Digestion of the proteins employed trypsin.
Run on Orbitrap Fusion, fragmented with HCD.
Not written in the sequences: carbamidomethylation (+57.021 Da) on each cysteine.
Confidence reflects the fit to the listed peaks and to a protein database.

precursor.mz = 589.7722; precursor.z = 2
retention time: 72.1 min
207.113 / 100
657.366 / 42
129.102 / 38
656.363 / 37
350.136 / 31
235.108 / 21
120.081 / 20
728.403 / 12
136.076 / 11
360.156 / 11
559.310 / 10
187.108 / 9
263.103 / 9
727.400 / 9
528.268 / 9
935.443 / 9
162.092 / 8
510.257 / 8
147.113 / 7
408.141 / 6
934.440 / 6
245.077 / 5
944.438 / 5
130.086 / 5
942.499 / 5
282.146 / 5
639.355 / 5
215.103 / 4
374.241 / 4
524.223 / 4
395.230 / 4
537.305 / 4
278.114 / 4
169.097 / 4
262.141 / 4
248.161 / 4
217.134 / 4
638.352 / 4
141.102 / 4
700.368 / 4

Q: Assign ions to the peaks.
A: y1 +K 147.11 | y3 +NI 374.24 | y4 +Y 537.31 | y5 +Y 700.37 | y7 +DE 944.44 | b2 +SF 235.11 | b3 +D 350.14 | y1-H2O 129.10 | y1-NH3 130.09 | a2 207.11 | int. DE 245.08 | int. FD 263.10 | int. YN 278.11 | int. DEY 408.14 | Imm-F 120.08 | Imm-Y 136.08

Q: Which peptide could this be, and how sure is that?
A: SFDEYYNIK
Match confidence: very strong

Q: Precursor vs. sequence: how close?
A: Taking 589.7719 as the calculated m/z, the error equals +0.6 ppm.

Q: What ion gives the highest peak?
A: For m/z 207.113, the assignment is a2: the first 2 residues (SF), charge 1+, minus CO.

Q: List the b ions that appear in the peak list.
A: b2 and b3.

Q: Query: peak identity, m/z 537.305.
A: m/z 537.305 is due to y4, that is, the last 4 residues (YNIK), charge 1+.